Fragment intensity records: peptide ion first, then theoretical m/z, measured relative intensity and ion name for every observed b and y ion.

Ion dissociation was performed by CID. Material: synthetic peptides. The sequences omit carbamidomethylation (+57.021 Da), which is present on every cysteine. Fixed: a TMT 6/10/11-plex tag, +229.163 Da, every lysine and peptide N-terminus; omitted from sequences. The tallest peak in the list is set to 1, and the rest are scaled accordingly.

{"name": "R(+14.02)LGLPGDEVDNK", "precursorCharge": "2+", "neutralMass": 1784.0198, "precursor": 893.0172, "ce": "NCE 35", "mz_values": [376.276, 400.287, 419.279, 474.745, 476.793, 490.319, 503.256, 541.314, 551.783, 570.393, 590.848, 605.346, 648.361, 683.477, 693.377, 704.414, 705.383, 780.529, 833.457, 837.551, 948.484, 952.578, 1005.505, 1081.620, 1102.558, 1180.689, 1215.642, 1272.663, 1295.716, 1385.747, 1409.759], "intensity_values": [0.07, 0.04, 0.01, 0.02, 0.03, 0.85, 0.01, 0.02, 0.01, 0.04, 0.01, 0.07, 0.11, 0.13, 0.02, 0.11, 0.07, 0.02, 0.72, 0.07, 0.03, 0.92, 0.01, 0.08, 0.23, 0.04, 0.02, 0.07, 1.00, 0.08, 0.06], "annotation": ["y1", "b1", "b6 2+", "y6 2+", "b7 2+", "y2", "y7 2+", "b8 2+", "y8 2+", "b3", "b9 2+", "y3", "b10 2+", "b4", "y11 2+", "y4", "b11 2+", "b5", "y5", "b6", "y6", "b7", "y7", "b8", "y8", "b9", "y9", "y10", "b10", "y11", "b11"]}

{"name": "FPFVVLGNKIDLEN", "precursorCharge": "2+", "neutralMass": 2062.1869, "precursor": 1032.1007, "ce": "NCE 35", "mz_values": [377.239, 474.291, 537.803, 621.360, 720.428, 721.924, 730.955, 787.497, 819.497, 843.985, 845.011, 901.553, 932.581, 960.556, 966.074, 989.602, 1074.599, 1103.645, 1131.621, 1244.705, 1343.773, 1573.987, 1589.910, 1686.963, 1689.014], "intensity_values": [0.12, 0.02, 0.01, 0.04, 0.11, 0.07, 0.09, 0.17, 0.17, 0.01, 1.00, 0.23, 0.15, 0.20, 0.33, 0.09, 0.03, 0.02, 0.13, 0.08, 0.08, 0.01, 0.03, 0.13, 0.02], "annotation": ["b1", "b2", "y7 2+", "b3", "b4", "y11 2+", "b9 2+", "b10 2+", "b5", "y13 2+", "b11 2+", "b12 2+", "b6", "y6", "b13 2+", "b7", "y7", "b8", "y8", "y9", "y10", "b10", "y12", "y13", "b11"]}

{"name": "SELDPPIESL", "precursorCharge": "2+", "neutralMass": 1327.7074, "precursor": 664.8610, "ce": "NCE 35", "mz_values": [219.134, 348.177, 446.245, 558.313, 559.329, 655.366, 674.356, 770.393, 771.409, 981.545, 1110.588], "intensity_values": [0.06, 0.14, 0.01, 0.03, 0.06, 0.82, 1.00, 0.05, 0.06, 0.48, 0.24], "annotation": ["y2", "y3", "b2", "y5", "b3", "y6", "b4", "y7", "b5", "b7", "b8"]}

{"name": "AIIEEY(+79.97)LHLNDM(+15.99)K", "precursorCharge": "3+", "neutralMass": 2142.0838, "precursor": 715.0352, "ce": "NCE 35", "mz_values": [301.207, 376.276, 414.291, 433.236, 501.766, 523.311, 527.375, 558.308, 638.338, 639.820, 656.418, 679.823, 696.362, 744.344, 752.381, 753.384, 785.461, 808.865, 810.897, 865.465, 884.415, 921.949, 1002.524, 1028.490, 1115.608, 1141.574, 1278.633], "intensity_values": [0.08, 0.12, 0.11, 0.02, 0.26, 0.31, 0.12, 0.04, 0.15, 1.00, 0.23, 0.12, 0.61, 0.08, 0.52, 0.50, 0.22, 0.02, 0.86, 0.49, 0.09, 0.08, 0.07, 0.20, 0.02, 0.47, 0.03], "annotation": ["b1", "y1", "b2", "y5 2+", "y6 2+", "y2", "b3", "y7 2+", "y3", "b8 2+", "b4", "y8 2+", "b9 2+", "y9 2+", "y4", "b10 2+", "b5", "y10 2+", "b11 2+", "y5", "b12 2+", "y12 2+", "y6", "b6", "y7", "b7", "b8"]}